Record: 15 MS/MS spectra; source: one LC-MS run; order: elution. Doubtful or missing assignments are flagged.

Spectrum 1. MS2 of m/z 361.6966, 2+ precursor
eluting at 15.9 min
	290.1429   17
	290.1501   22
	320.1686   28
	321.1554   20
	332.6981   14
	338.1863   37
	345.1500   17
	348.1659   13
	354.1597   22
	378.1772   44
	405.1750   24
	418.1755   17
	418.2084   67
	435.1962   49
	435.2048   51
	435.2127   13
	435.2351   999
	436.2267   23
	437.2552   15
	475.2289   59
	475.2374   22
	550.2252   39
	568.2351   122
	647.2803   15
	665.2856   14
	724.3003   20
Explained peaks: no assignments
What it could be: unknown

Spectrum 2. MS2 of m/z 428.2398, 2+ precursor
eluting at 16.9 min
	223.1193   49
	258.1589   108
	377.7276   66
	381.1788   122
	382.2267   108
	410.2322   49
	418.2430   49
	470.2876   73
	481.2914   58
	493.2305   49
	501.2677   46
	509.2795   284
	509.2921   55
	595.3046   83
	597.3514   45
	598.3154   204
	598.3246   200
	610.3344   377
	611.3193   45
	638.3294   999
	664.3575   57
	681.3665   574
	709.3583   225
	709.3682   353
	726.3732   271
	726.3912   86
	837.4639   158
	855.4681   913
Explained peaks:
m/z 258.1589: b2
m/z 381.1788: int. PPGE
m/z 501.2677: y5
m/z 509.2795: b5
m/z 598.3154: y6
m/z 638.3294: b6
m/z 681.3665: a7
m/z 709.3583: b7
m/z 855.4681: p
What it could be:
#1 TRPPGEAK 85%
Mass error: +4.7 ppm

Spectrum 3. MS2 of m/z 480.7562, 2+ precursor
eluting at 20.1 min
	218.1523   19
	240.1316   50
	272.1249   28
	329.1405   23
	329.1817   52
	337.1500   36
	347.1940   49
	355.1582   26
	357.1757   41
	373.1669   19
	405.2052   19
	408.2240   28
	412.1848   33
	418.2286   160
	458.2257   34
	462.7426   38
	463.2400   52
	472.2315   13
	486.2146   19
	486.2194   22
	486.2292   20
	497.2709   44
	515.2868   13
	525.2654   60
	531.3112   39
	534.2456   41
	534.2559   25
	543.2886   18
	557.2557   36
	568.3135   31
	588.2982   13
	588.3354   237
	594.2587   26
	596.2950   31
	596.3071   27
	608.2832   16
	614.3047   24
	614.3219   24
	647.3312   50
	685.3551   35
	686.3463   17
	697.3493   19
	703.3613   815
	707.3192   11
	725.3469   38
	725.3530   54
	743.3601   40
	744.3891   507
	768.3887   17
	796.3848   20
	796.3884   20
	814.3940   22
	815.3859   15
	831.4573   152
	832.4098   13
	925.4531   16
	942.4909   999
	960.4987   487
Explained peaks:
m/z 218.1523: y2
m/z 240.1316: b2-H2O
m/z 272.1249: int. AEA
m/z 329.1817: y3-H2O
m/z 347.1940: y3
m/z 355.1582: b3-H2O
m/z 357.1757: int. DGLA
m/z 373.1669: b3
m/z 412.1848: b4-H2O
m/z 418.2286: y4
m/z 472.2315: p-NH3(2+)
m/z 525.2654: b5-H2O
m/z 531.3112: y5
m/z 588.3354: y6
m/z 596.3071: b6-H2O
m/z 614.3219: b6
m/z 685.3551: y7-H2O
m/z 686.3463: y7-NH3
m/z 703.3613: y7
m/z 725.3469: b7-H2O
m/z 743.3601: b7
m/z 796.3848: b8-H2O
m/z 814.3940: b8
m/z 831.4573: y8
m/z 960.4987: p
What it could be:
#1 EKDGLAEAK 99%
Mass error: +5.7 ppm

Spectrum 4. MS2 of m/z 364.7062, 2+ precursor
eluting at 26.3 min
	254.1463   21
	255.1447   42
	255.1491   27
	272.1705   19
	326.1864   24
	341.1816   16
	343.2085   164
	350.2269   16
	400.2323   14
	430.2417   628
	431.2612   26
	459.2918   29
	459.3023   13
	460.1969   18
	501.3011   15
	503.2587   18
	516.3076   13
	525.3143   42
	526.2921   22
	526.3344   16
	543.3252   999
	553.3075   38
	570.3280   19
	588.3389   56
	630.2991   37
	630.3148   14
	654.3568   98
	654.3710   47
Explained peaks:
m/z 255.1447: y2-NH3
m/z 272.1705: y2
m/z 326.1864: y3-NH3
m/z 343.2085: y3
m/z 430.2417: y4
m/z 525.3143: y5-H2O
m/z 526.2921: y5-NH3
m/z 543.3252: y5
m/z 654.3568: y6-NH3
What it could be:
#1 GQLSAPR 90%
Mass error: +0.2 ppm

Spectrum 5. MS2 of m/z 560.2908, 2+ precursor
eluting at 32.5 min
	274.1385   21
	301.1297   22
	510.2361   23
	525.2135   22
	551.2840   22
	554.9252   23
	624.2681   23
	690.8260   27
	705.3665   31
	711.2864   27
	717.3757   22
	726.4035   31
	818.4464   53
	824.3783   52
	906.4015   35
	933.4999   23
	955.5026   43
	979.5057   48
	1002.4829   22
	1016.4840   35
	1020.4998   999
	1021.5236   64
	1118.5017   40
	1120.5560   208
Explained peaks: no assignments
What it could be: not identified

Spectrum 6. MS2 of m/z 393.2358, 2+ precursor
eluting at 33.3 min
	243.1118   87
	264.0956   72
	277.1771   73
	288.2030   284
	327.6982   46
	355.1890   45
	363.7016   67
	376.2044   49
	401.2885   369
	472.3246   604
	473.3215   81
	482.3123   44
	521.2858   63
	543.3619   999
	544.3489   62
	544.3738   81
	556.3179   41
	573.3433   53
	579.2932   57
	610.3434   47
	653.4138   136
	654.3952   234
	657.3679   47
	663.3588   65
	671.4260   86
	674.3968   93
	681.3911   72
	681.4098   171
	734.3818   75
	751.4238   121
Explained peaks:
m/z 243.1118: b2
m/z 288.2030: y2
m/z 327.6982: y6-NH3(2+)
m/z 401.2885: y3
m/z 472.3246: y4
m/z 543.3619: y5
m/z 654.3952: y6-NH3
m/z 671.4260: y6
What it could be:
#1 NQAAILR 95%
Mass error: +1.9 ppm

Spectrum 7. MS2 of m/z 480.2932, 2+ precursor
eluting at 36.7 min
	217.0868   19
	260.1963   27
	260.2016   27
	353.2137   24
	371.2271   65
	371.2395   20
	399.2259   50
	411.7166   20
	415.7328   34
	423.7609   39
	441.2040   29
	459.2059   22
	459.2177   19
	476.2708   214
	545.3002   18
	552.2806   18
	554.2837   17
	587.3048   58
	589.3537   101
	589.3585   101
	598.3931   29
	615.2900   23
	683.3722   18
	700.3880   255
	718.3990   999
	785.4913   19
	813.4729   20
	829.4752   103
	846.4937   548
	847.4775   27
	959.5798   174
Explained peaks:
m/z 260.1963: y2
m/z 353.2137: b3-H2O
m/z 371.2271: b3
m/z 459.2059: int. EISE
m/z 476.2708: y4
m/z 589.3537: y5
m/z 700.3880: b6
m/z 718.3990: y6
m/z 813.4729: b7
m/z 829.4752: y7-NH3
m/z 846.4937: y7
m/z 959.5798: p
What it could be:
#1 IKEISELK 98%
Mass error: +2.0 ppm

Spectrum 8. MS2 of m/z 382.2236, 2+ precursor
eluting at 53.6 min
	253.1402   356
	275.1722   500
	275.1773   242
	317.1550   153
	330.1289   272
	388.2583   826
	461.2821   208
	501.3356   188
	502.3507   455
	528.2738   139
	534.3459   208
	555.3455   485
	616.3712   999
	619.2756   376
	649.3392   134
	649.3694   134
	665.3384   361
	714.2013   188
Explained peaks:
m/z 275.1722: y3
m/z 388.2583: y4
m/z 501.3356: y5
m/z 616.3712: y6
What it could be:
#1 FDLIAGK 90%
Mass error: +6.6 ppm

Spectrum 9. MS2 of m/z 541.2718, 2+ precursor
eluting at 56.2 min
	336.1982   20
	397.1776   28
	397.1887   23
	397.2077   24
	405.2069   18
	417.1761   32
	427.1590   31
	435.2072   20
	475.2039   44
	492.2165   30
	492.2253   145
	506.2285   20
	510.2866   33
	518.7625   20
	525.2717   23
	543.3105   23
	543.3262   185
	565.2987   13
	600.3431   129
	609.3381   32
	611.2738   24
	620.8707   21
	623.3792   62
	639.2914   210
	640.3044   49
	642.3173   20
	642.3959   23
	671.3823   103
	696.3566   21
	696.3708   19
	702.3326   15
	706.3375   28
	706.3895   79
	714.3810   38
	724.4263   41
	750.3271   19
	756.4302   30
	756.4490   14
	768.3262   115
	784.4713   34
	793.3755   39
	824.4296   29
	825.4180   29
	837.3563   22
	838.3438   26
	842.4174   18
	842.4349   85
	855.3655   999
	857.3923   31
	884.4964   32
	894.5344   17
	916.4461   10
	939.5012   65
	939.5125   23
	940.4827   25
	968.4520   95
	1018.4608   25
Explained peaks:
m/z 435.2072: y3
m/z 475.2039: y4-NH3
m/z 492.2253: y4
m/z 639.2914: y5
m/z 750.3271: y6-H2O
m/z 768.3262: y6
m/z 837.3563: y7-H2O
m/z 838.3438: y7-NH3
m/z 855.3655: y7
m/z 968.4520: y8
What it could be:
#1 LISEFGEMR 99%
Mass error: +1.5 ppm

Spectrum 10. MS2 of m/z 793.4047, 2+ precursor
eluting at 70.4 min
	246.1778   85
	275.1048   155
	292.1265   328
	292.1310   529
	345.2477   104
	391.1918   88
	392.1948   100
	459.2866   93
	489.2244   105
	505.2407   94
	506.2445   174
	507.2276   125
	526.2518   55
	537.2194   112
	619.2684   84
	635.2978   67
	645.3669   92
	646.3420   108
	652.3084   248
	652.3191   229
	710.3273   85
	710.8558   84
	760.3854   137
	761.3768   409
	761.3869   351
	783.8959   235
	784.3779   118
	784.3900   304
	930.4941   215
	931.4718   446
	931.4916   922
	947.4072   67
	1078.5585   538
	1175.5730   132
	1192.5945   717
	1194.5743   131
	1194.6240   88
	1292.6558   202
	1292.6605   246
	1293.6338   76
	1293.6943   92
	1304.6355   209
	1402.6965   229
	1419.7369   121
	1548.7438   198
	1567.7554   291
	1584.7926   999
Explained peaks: no assignments
What it could be: not identified

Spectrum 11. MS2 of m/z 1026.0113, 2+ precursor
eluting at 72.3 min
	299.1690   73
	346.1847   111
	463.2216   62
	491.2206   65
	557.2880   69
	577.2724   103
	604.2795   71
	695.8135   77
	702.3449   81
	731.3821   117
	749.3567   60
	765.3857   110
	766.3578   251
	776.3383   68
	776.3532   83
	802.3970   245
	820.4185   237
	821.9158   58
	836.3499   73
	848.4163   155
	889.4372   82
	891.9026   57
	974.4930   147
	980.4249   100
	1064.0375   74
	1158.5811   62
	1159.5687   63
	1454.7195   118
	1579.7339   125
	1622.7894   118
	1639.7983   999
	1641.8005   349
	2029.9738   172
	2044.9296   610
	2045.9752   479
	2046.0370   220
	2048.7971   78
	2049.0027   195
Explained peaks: no assignments
What it could be: unidentified

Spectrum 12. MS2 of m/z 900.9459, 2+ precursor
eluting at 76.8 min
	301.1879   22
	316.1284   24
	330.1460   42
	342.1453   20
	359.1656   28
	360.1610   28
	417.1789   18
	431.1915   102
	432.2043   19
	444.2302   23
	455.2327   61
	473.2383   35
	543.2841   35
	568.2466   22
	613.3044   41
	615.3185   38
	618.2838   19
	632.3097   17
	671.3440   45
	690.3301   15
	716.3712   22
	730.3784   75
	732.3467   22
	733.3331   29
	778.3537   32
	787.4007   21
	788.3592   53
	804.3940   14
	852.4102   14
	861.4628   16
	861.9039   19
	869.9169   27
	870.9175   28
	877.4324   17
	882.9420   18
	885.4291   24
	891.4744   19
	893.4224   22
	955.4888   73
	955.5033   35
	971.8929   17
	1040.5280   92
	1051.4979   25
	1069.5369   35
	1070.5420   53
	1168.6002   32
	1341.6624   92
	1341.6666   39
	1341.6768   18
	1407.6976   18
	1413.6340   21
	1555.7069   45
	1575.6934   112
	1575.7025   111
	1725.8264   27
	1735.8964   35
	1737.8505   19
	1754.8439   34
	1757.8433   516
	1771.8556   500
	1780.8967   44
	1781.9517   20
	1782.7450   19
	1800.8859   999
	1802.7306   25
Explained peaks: no assignments
What it could be: unidentified

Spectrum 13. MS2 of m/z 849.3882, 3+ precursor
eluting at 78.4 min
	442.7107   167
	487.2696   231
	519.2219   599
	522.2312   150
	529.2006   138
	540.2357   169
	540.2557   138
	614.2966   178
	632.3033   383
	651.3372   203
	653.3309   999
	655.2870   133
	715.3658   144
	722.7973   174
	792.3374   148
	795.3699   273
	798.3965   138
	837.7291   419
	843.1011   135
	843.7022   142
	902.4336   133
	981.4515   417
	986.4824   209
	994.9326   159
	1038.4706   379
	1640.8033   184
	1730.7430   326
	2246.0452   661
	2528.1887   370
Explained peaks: no assignments
What it could be: unknown

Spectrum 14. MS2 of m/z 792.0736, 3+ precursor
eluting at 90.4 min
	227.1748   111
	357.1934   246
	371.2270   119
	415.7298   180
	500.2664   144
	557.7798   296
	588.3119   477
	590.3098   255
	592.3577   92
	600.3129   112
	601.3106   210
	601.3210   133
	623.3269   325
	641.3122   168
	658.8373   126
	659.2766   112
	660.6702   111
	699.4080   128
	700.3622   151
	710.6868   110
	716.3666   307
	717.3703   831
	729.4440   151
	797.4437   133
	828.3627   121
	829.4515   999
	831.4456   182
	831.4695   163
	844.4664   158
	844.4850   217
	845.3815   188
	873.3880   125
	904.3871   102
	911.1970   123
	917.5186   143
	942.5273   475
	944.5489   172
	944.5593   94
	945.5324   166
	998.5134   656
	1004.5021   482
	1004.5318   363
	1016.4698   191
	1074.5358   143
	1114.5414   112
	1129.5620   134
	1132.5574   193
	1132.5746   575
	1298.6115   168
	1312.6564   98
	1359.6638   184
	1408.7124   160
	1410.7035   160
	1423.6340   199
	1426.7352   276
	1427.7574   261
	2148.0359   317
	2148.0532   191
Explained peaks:
m/z 227.1748: b2
m/z 371.2270: y3-H2O
m/z 557.7798: y9-H2O(2+)
m/z 623.3269: y10(2+)
m/z 729.4440: y6
m/z 844.4850: y7
m/z 998.5134: b9
m/z 1004.5021: y8
m/z 1074.5358: y18(2+)
m/z 1114.5414: y9-H2O
m/z 1129.5620: b10
m/z 1132.5746: y9
m/z 1359.6638: y11-NH3
m/z 2148.0359: y18
What it could be:
#1 LLIGENTQEMLQC(cam)DLNLELK 90%
Mass error: +2.9 ppm

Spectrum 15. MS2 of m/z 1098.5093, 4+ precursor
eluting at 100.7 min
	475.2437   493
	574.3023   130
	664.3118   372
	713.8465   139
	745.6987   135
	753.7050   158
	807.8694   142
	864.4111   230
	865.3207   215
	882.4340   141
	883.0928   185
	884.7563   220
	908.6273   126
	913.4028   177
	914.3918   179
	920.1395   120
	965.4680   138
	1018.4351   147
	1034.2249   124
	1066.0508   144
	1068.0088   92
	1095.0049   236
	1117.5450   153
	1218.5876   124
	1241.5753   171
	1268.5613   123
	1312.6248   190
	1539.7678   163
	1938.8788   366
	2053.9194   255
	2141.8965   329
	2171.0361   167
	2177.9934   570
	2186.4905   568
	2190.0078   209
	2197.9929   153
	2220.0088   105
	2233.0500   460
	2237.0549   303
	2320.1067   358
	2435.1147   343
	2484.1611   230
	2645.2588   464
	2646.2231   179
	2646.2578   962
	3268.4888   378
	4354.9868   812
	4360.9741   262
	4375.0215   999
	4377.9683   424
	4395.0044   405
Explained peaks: no assignments
What it could be: none found

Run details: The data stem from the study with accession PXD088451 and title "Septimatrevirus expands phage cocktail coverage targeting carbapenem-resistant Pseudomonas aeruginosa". Proteins were subjected to digestion with trypsin. MS/MS acquired on timsTOF HT.